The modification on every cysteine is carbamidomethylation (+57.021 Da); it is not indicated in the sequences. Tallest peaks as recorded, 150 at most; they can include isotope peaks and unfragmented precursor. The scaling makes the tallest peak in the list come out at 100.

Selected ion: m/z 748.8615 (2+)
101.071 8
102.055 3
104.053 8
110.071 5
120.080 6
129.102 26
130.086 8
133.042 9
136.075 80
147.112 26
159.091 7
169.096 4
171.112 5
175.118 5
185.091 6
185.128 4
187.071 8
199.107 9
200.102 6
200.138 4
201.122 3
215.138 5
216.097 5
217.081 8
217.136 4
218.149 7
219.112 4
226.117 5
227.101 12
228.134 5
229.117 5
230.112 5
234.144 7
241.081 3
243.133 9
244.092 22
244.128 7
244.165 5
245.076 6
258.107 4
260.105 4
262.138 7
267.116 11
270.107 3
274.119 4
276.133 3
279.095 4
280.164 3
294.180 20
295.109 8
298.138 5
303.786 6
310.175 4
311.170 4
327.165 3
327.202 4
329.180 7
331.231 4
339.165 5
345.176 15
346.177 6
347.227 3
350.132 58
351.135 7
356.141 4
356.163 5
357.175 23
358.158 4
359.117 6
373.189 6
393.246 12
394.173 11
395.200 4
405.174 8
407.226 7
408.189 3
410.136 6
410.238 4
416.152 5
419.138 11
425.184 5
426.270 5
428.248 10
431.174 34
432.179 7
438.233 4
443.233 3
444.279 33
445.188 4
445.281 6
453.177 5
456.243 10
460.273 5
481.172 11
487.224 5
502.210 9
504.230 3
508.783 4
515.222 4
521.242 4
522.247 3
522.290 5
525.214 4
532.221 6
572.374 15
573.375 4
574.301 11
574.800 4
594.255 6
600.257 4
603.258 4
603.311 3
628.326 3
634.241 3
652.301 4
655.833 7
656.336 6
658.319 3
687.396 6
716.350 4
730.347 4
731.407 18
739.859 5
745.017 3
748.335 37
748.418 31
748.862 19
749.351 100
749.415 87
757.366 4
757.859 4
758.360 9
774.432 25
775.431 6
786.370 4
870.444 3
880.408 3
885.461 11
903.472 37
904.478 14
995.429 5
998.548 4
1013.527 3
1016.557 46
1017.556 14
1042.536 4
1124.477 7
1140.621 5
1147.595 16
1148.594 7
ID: ADYMLESDKPTVK
Estimated confidence: probable, 90%
Theoretical neutral mass: 1495.7228 Da; Mass error: -9.6 ppm; Backbone bonds with an ion: 10 of 12; Order not shown by the fragments: A1-D2, T11-V12
Ion assignments:
102.055	imm. E
104.053	imm. M
129.102	y1-18
130.086	y1-17
136.075	imm. Y
147.112	y1
171.112	int(PT-28)
187.071	b2
199.107	int(PT)
201.122	int(TV)
215.138	int(LE-28)
217.081	int(ES)
243.133	int(LE)
244.128	int(DK)
267.116	int(YM-28)
279.095	int(DY)
295.109	int(YM)
327.202	int(KPT)
347.227	y3
350.132	b3
351.135	b3 iso1
408.189	int(YML)
410.136	int(DYM)
426.270	y4-18
443.233	y8-18^2
444.279	y4
445.188	int(LESD)
445.281	y4 iso1
453.177	a4
481.172	b4
508.783	y9^2
572.374	y5
573.375	y5 iso1
574.301	y10^2
574.800	y10^2 iso1
594.255	b5
655.833	y11^2
656.336	y11^2 iso1
687.396	y6
739.859	parent-18^2
748.862	parent^2
774.432	y7
775.431	y7 iso1
885.461	y8-18
903.472	y8
904.478	y8 iso1
998.548	y9-18
1016.557	y9
1017.556	y9 iso1
1147.595	y10
1148.594	y10 iso1

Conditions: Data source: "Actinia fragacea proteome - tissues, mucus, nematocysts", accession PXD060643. The material is from Actinia fragacea. Sample details: extract: SDT buffer protein extract, trypsin digest. The peptides come from proteins digested with trypsin. Spectra from Q Exactive HF, fragmentation method HCD.